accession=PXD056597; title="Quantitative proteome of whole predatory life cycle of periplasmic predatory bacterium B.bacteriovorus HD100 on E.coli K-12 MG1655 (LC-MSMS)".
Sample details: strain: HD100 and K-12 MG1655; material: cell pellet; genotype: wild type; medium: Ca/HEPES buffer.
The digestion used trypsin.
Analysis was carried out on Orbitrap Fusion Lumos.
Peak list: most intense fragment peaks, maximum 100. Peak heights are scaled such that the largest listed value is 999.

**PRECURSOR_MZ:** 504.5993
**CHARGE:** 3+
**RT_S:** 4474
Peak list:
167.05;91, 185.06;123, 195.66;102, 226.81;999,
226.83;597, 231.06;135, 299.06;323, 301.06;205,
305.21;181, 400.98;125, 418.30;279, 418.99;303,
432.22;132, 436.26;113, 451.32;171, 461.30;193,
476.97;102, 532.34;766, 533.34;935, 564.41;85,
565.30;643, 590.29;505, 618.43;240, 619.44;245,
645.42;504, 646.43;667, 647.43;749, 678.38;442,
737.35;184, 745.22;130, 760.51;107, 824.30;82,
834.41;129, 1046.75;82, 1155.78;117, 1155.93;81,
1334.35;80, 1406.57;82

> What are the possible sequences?
[+304.2071]-MELPFSAAADR - high

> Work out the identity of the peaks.
intact tag at 305.21 | y4 at 432.22 | b1 at 436.26 | b2 at 565.30 | y6 at 590.29 | b3 at 678.38 | y7 at 737.35 | y8 at 834.41